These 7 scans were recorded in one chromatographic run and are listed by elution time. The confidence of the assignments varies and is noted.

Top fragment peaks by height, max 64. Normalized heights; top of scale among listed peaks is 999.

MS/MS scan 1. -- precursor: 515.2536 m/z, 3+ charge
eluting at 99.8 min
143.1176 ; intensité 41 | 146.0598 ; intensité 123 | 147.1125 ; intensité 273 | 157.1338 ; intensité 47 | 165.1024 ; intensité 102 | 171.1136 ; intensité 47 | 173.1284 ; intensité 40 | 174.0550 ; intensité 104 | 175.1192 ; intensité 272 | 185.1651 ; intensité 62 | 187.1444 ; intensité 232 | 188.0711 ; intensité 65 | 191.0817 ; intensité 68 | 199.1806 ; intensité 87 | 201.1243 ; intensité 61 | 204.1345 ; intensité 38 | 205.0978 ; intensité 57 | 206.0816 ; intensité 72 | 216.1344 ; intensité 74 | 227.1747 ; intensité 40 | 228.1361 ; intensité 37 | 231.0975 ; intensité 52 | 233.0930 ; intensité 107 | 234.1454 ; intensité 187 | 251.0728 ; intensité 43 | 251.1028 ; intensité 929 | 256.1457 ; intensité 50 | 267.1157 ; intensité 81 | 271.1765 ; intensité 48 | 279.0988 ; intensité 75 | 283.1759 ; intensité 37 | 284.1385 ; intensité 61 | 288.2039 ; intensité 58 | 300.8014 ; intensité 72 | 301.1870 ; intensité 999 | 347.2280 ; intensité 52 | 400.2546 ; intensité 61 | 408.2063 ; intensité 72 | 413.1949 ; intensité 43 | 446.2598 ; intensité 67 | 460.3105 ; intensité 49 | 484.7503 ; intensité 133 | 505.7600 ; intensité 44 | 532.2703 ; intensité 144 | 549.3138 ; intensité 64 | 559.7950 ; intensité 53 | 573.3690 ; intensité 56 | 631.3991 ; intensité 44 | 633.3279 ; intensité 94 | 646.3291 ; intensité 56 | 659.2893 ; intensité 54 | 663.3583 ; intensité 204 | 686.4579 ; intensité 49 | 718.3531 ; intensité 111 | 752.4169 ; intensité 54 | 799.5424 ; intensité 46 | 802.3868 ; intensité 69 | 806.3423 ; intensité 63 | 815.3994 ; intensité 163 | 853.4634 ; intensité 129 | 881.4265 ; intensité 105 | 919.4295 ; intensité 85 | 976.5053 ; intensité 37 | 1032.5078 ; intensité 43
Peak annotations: 147.11 -> y1 +K; 234.15 -> y2 +S; 347.23 -> y3 +L; 460.31 -> y4 +L; 752.42 -> y6 +YE; 853.46 -> y7 +T; 559.80 -> y10^2+ +GAH; 633.33 -> y11^2+ +F; 279.10 -> b2 +DY; 216.13 -> y2-H2O; 251.10 -> a2; 413.19 -> FGAH internal
Sequence: DYFGAHTYELLSK
Confidence in the match: almost certain, 99%
Mods: none
Monoisotopic mass: 1542.7355 Da

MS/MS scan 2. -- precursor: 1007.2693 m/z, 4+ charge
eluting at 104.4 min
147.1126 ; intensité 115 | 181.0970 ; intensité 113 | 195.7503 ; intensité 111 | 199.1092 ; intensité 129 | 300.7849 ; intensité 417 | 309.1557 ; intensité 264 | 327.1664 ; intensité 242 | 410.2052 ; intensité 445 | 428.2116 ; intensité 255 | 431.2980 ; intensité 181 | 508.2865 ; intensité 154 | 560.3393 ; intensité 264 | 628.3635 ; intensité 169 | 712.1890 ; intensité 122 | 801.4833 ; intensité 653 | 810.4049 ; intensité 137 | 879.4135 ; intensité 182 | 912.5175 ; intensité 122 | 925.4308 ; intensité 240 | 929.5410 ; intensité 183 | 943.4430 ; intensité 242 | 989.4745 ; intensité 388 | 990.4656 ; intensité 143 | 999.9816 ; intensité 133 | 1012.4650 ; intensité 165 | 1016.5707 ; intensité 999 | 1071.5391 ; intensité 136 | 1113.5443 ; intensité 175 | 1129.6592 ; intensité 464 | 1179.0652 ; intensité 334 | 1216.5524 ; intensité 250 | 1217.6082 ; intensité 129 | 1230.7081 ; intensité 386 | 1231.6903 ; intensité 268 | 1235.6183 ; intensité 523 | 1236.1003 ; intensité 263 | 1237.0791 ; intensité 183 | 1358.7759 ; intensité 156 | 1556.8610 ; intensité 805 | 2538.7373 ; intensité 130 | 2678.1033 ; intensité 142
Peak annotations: 147.11 -> y1 +K; 431.30 -> y3 +K[Carbamidomethyl]V; 560.34 -> y4 +E; 801.48 -> y7 +GAI; 929.54 -> y8 +Q; 1016.57 -> y9 +S; 1129.66 -> y10 +I; 1230.71 -> y11 +T; 1358.78 -> y12 +Q; 1556.86 -> y14 +PT; 508.29 -> b5; 1113.54 -> b22^2+; 1179.07 -> b23^2+ +M; 1235.62 -> b24^2+ +L; 912.52 -> y8-NH3; 181.10 -> PT-H2O internal; 199.11 -> PT internal; 309.16 -> PTQ-H2O internal; 327.17 -> PTQ internal; 428.21 -> PTQT internal
Sequence: VISHAISEHVEDAGVHSGDATLMLPTQTISQGAIEK[Carbamidomethyl]VK
Confidence in the match: about even, 40%
Not ruled out: other - about even, 60%

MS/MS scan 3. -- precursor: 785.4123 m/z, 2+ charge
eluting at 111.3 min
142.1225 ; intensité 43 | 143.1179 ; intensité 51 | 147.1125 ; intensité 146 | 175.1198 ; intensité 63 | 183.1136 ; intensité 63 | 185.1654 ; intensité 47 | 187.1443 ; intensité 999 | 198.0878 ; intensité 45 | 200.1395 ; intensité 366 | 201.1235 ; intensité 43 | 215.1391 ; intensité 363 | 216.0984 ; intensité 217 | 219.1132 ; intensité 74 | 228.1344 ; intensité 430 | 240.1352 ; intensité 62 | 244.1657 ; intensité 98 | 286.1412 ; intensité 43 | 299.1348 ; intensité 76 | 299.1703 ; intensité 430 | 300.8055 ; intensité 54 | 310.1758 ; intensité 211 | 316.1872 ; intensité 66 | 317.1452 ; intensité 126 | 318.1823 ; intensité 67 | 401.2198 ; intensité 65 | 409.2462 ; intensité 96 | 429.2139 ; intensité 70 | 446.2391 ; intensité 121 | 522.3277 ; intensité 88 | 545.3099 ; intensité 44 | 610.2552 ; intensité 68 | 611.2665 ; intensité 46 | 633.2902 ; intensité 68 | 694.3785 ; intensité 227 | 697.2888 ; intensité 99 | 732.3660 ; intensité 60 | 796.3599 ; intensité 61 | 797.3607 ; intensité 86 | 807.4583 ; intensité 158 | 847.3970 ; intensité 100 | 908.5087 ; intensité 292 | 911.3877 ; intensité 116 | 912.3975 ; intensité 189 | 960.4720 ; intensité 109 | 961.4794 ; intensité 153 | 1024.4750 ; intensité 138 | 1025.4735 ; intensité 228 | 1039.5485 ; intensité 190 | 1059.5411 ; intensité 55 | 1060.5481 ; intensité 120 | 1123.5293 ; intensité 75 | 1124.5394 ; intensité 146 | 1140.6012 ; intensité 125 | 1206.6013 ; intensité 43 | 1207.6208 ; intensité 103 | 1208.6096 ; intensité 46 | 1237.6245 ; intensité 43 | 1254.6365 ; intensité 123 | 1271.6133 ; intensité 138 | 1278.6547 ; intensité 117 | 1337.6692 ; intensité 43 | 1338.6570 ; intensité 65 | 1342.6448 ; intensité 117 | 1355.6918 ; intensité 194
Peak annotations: 147.11 -> y1 +K; 310.18 -> y2 +Y; 409.25 -> y3 +V; 522.33 -> y4 +I; 694.38 -> y6 +GD; 807.46 -> y7 +L; 908.51 -> y8 +T; 1039.55 -> y9 +M; 1140.60 -> y10 +T; 1254.64 -> y11 +N; 1355.69 -> y12 +T; 215.14 -> b2 +TI; 316.19 -> b3 +T; 446.24 -> y8-NH3^2+; 1237.62 -> y11-NH3; 1337.67 -> y12-H2O; 1338.66 -> y12-NH3; 187.14 -> a2; 198.09 -> TN-H2O internal; 216.10 -> TN internal; 286.14 -> LGD internal; 299.13 -> TNT-H2O internal; 317.15 -> TNT internal
Sequence: TITNTMTLGDIVYK
Confidence in the match: almost certain, 99%
Mods: none
Monoisotopic mass: 1568.8120 Da

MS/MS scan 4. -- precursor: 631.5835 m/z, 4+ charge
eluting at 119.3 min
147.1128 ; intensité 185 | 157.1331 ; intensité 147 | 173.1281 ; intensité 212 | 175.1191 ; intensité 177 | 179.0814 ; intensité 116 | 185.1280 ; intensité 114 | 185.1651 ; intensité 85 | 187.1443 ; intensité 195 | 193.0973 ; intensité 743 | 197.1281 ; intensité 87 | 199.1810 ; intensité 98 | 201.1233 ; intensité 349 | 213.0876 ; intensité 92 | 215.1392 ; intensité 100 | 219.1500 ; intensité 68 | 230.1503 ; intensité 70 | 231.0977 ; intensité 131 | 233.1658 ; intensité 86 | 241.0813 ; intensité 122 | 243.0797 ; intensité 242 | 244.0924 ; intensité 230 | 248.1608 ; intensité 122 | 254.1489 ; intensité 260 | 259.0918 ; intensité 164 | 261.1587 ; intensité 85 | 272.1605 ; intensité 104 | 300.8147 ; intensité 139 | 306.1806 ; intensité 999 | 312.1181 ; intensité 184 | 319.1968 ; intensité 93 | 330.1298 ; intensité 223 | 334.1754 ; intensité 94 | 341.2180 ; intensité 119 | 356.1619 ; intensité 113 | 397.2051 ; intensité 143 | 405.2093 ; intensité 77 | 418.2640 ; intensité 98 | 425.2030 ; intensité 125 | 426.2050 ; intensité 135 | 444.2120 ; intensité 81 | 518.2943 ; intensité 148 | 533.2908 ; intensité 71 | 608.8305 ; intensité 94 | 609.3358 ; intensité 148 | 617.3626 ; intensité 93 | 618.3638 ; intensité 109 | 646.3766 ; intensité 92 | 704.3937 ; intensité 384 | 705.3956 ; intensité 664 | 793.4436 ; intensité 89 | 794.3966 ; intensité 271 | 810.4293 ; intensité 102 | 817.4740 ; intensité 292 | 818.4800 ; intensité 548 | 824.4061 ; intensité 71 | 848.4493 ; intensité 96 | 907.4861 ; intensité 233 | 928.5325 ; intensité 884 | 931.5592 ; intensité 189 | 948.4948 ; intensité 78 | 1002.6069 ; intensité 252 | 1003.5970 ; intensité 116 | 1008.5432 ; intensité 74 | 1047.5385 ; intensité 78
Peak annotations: 147.11 -> y1 +K; 848.45 -> y8; 810.43 -> y14^2+; 244.09 -> b3 +GAD; 444.21 -> b5 +LS
Sequence: GADLSLAFQTYTIHRPGTEGFLK as its M+1 isotope
Confidence in the match: about even, 60%
Not ruled out: other - about even, 40%

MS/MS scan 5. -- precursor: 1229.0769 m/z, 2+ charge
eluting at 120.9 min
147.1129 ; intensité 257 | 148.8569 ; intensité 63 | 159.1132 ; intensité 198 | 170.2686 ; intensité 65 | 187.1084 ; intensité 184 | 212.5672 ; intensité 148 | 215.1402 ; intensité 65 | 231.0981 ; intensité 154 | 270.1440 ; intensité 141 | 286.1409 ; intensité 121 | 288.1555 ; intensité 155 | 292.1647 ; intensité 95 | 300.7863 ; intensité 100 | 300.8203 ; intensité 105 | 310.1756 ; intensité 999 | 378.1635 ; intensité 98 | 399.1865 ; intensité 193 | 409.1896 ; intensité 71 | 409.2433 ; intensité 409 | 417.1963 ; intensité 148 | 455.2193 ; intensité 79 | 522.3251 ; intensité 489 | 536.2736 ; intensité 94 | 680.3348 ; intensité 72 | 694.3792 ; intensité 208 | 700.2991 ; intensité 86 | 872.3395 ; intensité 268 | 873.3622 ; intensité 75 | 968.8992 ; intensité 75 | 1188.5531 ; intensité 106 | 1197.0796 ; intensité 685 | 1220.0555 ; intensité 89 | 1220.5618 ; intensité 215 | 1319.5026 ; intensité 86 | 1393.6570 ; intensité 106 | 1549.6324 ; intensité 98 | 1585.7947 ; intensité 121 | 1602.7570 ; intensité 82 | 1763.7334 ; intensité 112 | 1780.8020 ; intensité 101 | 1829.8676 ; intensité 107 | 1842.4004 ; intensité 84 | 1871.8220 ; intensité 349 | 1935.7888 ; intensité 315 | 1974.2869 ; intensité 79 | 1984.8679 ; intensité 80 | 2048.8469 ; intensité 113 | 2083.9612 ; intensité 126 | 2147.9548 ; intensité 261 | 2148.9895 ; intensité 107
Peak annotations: 147.11 -> y1 +K; 310.18 -> y2 +Y; 409.24 -> y3 +V; 522.33 -> y4 +I; 694.38 -> y6 +GD; 1585.79 -> y14; 187.11 -> b2 +SV; 288.16 -> b3 +T; 417.20 -> b4 +E; 872.34 -> b8; 1549.63 -> b14; 1935.79 -> b18; 2147.95 -> b20 +IV; 292.16 -> y2-H2O; 270.14 -> b3-H2O; 399.19 -> b4-H2O; 1871.82 -> b18-CH4SO; 2083.96 -> b20-CH4SO; 159.11 -> a2; 1197.08 -> p-CH4SO^2+; 1220.06 -> p-H2O^2+; 1220.56 -> p-NH3^2+; 215.14 -> TI internal; 231.10 -> TE internal; 286.14 -> LGD internal; 378.16 -> TEF internal
Sequence: SVTEFNGDTITNTM[Oxidation]TLGDIVYK plus a sodium ion in place of a proton (+21.982 Da), site not determined
Confidence in the match: about even, 40%
Not ruled out: other - about even, 60%

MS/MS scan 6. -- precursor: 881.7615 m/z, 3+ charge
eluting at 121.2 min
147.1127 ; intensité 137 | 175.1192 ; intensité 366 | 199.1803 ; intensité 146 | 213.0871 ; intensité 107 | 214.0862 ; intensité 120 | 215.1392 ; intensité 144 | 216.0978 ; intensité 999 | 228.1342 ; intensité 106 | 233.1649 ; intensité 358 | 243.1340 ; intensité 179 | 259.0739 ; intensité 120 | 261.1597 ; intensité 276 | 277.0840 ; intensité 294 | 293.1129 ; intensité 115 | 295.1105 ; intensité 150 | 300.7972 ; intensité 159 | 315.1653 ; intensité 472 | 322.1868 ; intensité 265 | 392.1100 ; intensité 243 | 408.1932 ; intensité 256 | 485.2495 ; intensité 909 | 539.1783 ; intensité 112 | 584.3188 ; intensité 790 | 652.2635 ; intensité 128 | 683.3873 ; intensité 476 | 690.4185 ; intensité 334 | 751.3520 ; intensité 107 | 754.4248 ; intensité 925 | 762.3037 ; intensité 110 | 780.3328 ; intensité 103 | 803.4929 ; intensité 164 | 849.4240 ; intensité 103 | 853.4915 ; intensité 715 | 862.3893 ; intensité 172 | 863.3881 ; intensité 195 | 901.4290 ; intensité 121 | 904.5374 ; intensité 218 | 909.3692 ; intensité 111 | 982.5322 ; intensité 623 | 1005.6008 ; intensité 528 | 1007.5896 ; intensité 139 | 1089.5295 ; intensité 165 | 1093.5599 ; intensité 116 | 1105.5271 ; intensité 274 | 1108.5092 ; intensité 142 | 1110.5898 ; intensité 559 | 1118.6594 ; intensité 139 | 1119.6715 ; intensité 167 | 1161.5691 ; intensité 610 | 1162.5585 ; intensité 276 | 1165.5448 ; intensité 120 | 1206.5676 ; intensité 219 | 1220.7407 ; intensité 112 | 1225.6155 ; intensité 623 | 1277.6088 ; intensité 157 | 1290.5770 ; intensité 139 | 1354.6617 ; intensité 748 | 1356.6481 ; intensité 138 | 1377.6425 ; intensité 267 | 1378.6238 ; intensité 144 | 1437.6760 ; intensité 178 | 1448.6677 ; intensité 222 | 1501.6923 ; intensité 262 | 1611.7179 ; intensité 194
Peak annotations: 147.11 -> y1 +K; 1161.57 -> y9; 1377.64 -> y11 +SE; 1448.67 -> y12 +A; 1611.72 -> y13 +Y; 1108.51 -> y18^2+; 216.10 -> b2 +TN; 315.17 -> b3 +V
Sequence: TNVLYELAQYASEPSEQEHLH[Carbamidomethyl]K
Confidence in the match: less likely, 20%
Not ruled out: TNVLYELAQYASEPSEQEH[Carbamidomethyl]LHK - less likely, 15%; other - more likely than not, 65%
Same sequence; the site is what is uncertain.

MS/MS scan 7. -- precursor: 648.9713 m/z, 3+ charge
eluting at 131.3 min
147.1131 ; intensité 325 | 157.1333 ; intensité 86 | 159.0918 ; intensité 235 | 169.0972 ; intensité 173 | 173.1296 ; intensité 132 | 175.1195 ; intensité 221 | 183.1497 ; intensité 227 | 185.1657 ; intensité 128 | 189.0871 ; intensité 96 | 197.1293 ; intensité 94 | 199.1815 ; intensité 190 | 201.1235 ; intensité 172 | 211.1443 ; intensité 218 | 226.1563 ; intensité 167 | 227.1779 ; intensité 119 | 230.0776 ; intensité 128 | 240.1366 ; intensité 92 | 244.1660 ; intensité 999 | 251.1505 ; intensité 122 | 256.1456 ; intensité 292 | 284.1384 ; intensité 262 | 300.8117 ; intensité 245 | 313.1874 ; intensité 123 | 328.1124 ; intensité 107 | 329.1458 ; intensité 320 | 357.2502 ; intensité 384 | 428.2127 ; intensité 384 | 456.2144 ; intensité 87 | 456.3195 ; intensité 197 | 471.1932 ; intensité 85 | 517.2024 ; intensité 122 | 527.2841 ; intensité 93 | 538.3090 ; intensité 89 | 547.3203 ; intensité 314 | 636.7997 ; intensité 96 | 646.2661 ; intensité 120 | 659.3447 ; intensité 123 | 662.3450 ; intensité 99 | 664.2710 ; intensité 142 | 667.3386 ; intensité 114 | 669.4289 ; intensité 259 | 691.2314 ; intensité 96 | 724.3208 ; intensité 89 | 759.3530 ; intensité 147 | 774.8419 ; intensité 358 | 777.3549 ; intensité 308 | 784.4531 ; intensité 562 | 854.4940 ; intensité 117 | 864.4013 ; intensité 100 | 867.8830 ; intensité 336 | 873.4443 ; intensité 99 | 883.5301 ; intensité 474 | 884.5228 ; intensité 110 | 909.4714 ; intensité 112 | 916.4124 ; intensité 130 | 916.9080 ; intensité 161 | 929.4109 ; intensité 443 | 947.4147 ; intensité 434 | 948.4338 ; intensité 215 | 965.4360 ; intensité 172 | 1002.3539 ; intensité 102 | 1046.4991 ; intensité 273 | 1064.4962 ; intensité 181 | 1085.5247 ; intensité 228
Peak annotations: 175.12 -> y1 +R; 547.32 -> y5; 662.35 -> y6 +D; 724.32 -> y13^2+; 774.84 -> y14^2+ +T; 867.88 -> y15^2+ +W; 916.41 -> y16^2+ +P; 211.14 -> b2 +LP; 183.15 -> a2; 159.09 -> immonium W; 916.91 -> y16^2+ isotope
Sequence: LPWTEFAESAEDGLTTR + a sodium ion in place of a proton (+21.982 Da) (site open)
Confidence in the match: about even, 40%
Not ruled out: other - about even, 60%

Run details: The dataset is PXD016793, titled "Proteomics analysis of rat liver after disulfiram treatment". Organism(s): Rattus norvegicus. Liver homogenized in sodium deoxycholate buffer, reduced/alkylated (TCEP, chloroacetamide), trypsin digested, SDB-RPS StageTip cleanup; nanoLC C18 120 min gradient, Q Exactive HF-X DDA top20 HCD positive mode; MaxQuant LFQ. Sample details: strain: Sprague-Dawley; material: liver; treatment: none (standard diet alone); dose: 0 mg/kg body weight; medium: standard diet; time: 12 weeks. The protein sample was treated with trypsin for digestion. Peptide fragmentation: HCD.